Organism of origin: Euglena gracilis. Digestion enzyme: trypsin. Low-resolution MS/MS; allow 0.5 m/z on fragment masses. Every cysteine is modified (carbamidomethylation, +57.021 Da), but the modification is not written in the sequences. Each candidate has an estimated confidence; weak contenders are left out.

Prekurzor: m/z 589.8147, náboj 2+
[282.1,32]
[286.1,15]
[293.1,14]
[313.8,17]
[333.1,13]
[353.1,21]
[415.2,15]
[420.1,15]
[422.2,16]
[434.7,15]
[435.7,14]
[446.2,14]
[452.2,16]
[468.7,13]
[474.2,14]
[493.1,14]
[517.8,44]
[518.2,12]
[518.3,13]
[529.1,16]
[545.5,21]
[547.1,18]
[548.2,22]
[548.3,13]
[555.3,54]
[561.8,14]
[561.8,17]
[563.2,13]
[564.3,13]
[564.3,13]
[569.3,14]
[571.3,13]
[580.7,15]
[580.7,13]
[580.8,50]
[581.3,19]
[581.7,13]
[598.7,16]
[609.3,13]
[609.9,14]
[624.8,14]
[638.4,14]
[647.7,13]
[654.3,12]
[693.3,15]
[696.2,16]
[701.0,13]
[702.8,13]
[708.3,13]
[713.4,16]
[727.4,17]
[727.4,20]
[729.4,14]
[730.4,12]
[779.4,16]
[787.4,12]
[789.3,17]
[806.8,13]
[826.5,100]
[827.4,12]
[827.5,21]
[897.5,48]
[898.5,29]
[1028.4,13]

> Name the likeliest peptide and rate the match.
{"SGHAVGDLPGIR": 0.98}

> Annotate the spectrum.
826.5 y8; 555.3 y5; 580.8 precursor-H2O 2+; 897.5 y9; 517.8 y10 2+; 282.1 b3; 898.5 y9 isotope; 353.1 b4; 727.4 y7; 452.2 b5; 827.4 y8 isotope

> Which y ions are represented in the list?
y5, y7, y8, y9 and y10.

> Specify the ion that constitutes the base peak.
The ion y8 gives the peak at m/z 826.5; it corresponds to the last 8 residues (VGDLPGIR), charge 1+.

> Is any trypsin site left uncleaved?
No.